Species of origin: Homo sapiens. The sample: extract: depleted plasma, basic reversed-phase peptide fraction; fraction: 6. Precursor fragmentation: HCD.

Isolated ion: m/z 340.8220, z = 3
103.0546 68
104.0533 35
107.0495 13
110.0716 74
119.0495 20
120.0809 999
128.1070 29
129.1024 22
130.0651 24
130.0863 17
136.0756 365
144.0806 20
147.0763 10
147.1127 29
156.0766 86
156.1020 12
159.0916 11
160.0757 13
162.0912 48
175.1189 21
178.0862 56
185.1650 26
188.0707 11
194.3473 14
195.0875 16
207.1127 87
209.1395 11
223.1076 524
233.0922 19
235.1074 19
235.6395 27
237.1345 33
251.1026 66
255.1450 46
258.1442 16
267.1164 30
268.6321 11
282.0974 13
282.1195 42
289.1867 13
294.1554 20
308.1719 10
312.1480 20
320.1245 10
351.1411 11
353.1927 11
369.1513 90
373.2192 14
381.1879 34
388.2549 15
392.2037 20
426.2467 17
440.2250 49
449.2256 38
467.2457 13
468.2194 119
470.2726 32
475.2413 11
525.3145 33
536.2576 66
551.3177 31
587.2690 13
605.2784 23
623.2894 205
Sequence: FSYSSGHVH
Match confidence: confident
PTMs: none; Molecular formula: C46H61N13O14; Calculated monoisotopic mass: 1019.4461 Da; Share of listed intensity explained: 74%; Protein's organism: Homo sapiens; Neutral mass: 1019.444 Da
Peak labels: 110.0716 Imm-H, 120.0809 Imm-F, 136.0756 Imm-Y, 156.0766 y1, 195.0875 internal GH, 207.1127 a2, 223.1076 internal SY-CO, 233.0922 internal SY-H2O, 235.1074 b2, 237.1345 y2-H2O, 251.1026 internal SY, 255.1450 y2, 268.6321 y5(2+), 282.1195 internal SGH, 294.1554 internal GHV, 312.1480 y6(2+), 369.1513 internal SSGH, 381.1879 internal SGHV, 392.2037 y3, 449.2256 y4, 536.2576 y5, 605.2784 y6-H2O, 623.2894 y6